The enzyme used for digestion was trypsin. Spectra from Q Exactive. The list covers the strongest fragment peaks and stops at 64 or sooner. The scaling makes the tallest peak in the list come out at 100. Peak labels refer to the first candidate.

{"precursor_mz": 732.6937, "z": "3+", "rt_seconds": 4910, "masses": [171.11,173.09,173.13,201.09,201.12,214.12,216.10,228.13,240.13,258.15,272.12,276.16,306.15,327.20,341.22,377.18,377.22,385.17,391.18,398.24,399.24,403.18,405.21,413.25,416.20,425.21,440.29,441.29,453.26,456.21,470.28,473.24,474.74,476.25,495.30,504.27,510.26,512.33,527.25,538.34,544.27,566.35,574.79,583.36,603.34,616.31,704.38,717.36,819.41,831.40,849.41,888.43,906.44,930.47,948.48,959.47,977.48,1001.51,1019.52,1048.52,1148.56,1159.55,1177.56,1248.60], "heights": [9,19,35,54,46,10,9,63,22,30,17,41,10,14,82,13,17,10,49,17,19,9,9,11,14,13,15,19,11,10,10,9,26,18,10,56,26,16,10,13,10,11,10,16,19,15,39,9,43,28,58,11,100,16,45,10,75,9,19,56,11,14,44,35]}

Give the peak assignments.
y2 at 276.16; y3 at 391.18; y4 at 504.27; y5 at 603.34; y6 at 704.38; y7 at 819.41; y8 at 906.44; y9 at 977.48; y10 at 1048.52; y11 at 1177.56; y12 at 1248.60; b2 at 201.12; b3 at 258.15; b4 at 405.21; b5 at 476.25; b9 at 849.41; b10 at 948.48; b11 at 1019.52; b12 at 1148.56; y8-H2O at 888.43; y9-H2O at 959.47; y11-H2O at 1159.55; b3-H2O at 240.13; b7-H2O at 616.31; b8-H2O at 717.36; b9-H2O at 831.40; b10-H2O at 930.47; b11-H2O at 1001.51; a2 at 173.13; a4 at 377.22; internal-VA at 171.11; internal-AE-CO at 173.09; internal-AE at 201.09; internal-NV at 214.12; internal-TN at 216.10; internal-AEA at 272.12; internal-TGF at 306.15; internal-TGFA at 377.18; internal-SDTV at 403.18

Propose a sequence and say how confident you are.
VTGFAGTTNVAEAASDTVLDEK
Chance of being right: 0.99

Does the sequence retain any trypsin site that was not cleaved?
No site was missed.

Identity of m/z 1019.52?
Ion b11 is the peak at m/z 1019.52: the first 11 residues (VTGFAGTTNVA), charge 1+.

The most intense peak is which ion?
The signal at m/z 906.44 corresponds to y8, namely the last 8 residues (SDTVLDEK), charge 1+.